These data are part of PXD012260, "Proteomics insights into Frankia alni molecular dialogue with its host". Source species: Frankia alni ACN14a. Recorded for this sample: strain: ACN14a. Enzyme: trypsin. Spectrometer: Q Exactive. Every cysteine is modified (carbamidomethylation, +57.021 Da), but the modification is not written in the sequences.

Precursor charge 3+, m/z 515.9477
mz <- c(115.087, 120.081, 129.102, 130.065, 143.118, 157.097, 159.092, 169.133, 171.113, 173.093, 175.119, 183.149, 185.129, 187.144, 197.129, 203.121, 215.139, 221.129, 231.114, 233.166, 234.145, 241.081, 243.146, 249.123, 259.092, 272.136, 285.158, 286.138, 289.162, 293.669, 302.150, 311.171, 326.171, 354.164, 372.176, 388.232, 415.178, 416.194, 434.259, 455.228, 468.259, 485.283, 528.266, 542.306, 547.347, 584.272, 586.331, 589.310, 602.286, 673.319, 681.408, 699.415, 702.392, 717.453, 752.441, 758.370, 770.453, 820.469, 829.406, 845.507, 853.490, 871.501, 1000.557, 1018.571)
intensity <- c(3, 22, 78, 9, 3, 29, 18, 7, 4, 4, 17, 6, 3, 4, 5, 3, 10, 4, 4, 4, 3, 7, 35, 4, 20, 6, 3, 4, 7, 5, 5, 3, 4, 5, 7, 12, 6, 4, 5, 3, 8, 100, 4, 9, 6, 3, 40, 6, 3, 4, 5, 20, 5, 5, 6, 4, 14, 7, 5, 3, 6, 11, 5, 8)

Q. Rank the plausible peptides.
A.
  GVEEIFTALTPVNR	firm

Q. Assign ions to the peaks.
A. 175.119 y1, 289.162 y2, 388.232 y3, 485.283 y4, 243.146 y4++, 586.331 y5, 293.669 y5++, 699.415 y6, 770.453 y7, 871.501 y8, 1018.571 y9, 157.097 b2, 286.138 b3, 415.178 b4, 528.266 b5, 272.136 y2-NH3, 468.259 y4-NH3, 285.158 y5-NH3++, 681.408 y6-H2O, 752.441 y7-H2O, 853.490 y8-H2O, 1000.557 y9-H2O, 758.370 b7-H2O, 829.406 b8-H2O, 129.102 a2, 169.133 internal PV-CO, 173.093 internal TA, 185.129 internal AL, 187.144 internal LT-CO, 197.129 internal PV, 215.139 internal LT, 221.129 internal FT-CO, 231.114 internal FT-H2O, 241.081 internal EE-H2O, 249.123 internal FT, 259.092 internal EE, 311.171 internal PVN, 354.164 internal EEI-H2O, 372.176 internal EEI, 120.081 Imm-F

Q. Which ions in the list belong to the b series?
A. b2, b3, b4 and b5.

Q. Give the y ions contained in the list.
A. y1, y2, y3, y4, y5, y6, y7, y8 and y9.